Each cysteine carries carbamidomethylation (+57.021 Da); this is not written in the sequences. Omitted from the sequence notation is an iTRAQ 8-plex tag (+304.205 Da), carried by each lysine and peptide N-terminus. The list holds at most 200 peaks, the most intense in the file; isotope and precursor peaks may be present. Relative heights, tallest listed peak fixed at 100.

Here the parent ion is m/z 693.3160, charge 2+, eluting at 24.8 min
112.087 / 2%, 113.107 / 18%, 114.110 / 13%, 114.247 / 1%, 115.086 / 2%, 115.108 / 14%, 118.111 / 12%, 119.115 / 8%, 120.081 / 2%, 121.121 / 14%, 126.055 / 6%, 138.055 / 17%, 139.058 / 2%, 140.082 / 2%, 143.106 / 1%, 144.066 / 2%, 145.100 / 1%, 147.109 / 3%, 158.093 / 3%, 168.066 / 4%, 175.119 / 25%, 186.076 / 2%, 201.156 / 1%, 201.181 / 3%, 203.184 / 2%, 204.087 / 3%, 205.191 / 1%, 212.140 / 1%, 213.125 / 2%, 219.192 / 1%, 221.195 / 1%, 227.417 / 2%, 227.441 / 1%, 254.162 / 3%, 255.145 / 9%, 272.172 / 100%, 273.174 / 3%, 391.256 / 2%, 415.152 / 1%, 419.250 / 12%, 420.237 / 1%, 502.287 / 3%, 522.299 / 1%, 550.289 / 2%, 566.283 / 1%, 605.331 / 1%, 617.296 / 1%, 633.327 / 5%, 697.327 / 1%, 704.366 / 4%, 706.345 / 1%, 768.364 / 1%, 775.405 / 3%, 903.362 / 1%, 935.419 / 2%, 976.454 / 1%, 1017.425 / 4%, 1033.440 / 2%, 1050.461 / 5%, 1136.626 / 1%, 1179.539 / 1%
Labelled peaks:
* 112.087 = imm R-NH3
* 113.107 = reporter ion
* 114.110 = reporter ion
* 115.108 = reporter ion
* 118.111 = reporter ion
* 119.115 = reporter ion
* 121.121 = reporter ion
* 158.093 = y1-NH3
* 175.119 = y1
* 254.162 = y2-H2O
* 255.145 = y2-NH3
* 272.172 = y2
* 273.174 = y2 iso1
* 391.256 = a1
* 419.250 = b1
* 522.299 = a2
* 550.289 = b2
* 633.327 = b3-CH4SO
* 697.327 = b3
* 704.366 = b4-CH4SO
* 768.364 = b4
* 775.405 = b5-CH4SO
* 1050.461 = b7-CH4SO
Candidates: {"NMM(+15.99)AACDPR": "fairly high, 95%"}
Modified residues: oxidation on M3
Explained intensity: 76%
Bonds covered: 6 of 8
Observed mass: 1384.617 Da
Order not fixed by the main ion series: A5-D7

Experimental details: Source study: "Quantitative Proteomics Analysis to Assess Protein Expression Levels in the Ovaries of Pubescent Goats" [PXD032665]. Sample organism: Capra hircus. The sample: strain: Anhui white goat; material: ovary; itraq mix: prepubertal and pubertal ovaries. The peptides come from proteins digested with trypsin. These spectra were measured on Q Exactive HF.